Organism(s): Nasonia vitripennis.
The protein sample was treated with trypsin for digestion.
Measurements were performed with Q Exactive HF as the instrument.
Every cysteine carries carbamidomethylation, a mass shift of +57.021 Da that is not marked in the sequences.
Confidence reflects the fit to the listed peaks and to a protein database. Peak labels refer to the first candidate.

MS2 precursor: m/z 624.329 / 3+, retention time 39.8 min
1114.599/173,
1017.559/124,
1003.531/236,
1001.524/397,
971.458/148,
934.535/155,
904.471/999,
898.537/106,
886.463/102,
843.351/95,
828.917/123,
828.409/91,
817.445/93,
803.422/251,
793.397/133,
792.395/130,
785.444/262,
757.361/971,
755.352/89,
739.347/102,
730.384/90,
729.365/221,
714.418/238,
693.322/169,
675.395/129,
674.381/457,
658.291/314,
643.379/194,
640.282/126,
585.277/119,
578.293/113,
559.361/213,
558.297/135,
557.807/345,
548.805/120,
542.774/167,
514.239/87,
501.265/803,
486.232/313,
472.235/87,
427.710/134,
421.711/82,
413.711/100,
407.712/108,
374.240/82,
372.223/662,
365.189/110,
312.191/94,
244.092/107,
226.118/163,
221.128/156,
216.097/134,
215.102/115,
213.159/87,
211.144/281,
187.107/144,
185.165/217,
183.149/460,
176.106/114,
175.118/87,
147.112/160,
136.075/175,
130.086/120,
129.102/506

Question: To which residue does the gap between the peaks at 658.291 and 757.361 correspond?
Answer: Observed 99.070, residue mass 99.068, matched to valine (V).

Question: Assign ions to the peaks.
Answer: [(147.112, "y(1)"), (374.240, "y(4)"), (674.381, "y(7)"), (803.422, "y(8)"), (904.471, "y(9)"), (1017.559, "y(10)"), (1114.599, "y(11)"), (557.807, "y(11)(2+)"), (514.239, "b(5)"), (658.291, "b(7)"), (757.361, "b(8)"), (427.710, "b(9)(2+)"), (129.102, "y(1)-H2O"), (130.086, "y(1)-NH3"), (187.107, "y(2)-NH3"), (886.463, "y(9)-H2O"), (548.805, "y(11)-H2O(2+)"), (640.282, "b(7)-H2O"), (739.347, "b(8)-H2O"), (729.365, "a(8)"), (312.191, "int. PIT")]

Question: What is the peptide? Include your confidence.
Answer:
1) ATHGFSGVPITEN[+0.9840]GKLGGK 0.98

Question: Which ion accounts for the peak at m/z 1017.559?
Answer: For m/z 1017.559, the assignment is y(10): the last 10 residues (ITENGKLGGK), charge 1+.